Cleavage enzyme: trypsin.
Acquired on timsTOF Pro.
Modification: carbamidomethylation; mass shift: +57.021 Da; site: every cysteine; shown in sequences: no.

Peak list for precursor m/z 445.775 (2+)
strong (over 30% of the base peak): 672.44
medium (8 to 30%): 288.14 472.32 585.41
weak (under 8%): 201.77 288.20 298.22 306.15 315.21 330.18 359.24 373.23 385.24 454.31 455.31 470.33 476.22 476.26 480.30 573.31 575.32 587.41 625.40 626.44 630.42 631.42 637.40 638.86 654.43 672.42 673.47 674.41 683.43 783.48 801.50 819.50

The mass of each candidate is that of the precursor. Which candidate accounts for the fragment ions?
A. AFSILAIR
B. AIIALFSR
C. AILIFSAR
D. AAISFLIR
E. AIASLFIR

Which one? A, AFSILAIR.

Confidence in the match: almost certain
Peak assignments:
288.14  b3-H2O
288.20  y2
306.15  b3
359.24  y3
385.24  internal SILA
454.31  y4-H2O
455.31  y4-NH3
472.32  y4
585.41  y5
654.43  y6-H2O
672.44  y6
801.50  y7-H2O
819.50  y7